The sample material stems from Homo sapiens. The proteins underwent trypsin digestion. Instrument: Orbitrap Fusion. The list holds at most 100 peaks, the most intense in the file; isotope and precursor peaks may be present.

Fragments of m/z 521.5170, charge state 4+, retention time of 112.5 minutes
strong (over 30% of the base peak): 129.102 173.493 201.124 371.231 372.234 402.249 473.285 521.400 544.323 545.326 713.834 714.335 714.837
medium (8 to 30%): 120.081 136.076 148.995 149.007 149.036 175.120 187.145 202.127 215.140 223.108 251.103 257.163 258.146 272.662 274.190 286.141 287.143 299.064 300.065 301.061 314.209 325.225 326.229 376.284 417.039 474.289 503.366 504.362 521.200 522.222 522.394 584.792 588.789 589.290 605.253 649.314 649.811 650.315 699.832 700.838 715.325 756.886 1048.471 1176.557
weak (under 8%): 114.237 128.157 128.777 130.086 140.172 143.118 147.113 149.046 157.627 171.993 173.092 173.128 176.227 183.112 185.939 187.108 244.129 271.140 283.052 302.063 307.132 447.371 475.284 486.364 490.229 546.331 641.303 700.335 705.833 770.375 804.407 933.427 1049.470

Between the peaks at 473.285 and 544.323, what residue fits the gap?
Spacing 71.038 -> alanine (A), residue mass 71.037.

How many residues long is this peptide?
The peptide is 17 residues long.

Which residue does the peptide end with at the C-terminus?
Arginine [R].

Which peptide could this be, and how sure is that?
SYKDFLREEEEIAAQVR
Probability correct: 99%

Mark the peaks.
| m/z | ion |
|---|---|
| 544.323 | y5 |
| 473.285 | y4 |
| 713.834 | b11++ |
| 714.335 | b11++ M+1 |
| 402.249 | y3 |
| 714.837 | b11++ M+2 |
| 545.326 | y5 M+1 |
| 474.289 | y4 M+1 |
| 223.108 | a2 |
| 649.314 | b10++ |
| 120.081 | imm. F |
| 175.120 | y1 |
| 136.076 | imm. Y |
| 649.811 | b10++ M+1 |
| 274.190 | y2 |
| 251.103 | b2 |
| 272.662 | y5++ |
| 650.315 | b10++ M+2 |
| 584.792 | b9++ |
| 257.163 | y2-NH3 |
| 770.375 | b12++ |
| 641.303 | b5 |
| 546.331 | y5 M+2 |
| 271.140 | internal AAQ |
| 244.129 | internal KD |

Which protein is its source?
HMG domain-containing protein 4 (HMGXB4, Q9UGU5), residues 36 to 52.

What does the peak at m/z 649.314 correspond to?
m/z 649.314 is b10++: the first 10 residues (SYKDFLREEE), charge 2+.

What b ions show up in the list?
b2, b5, b9, b10, b11 and b12.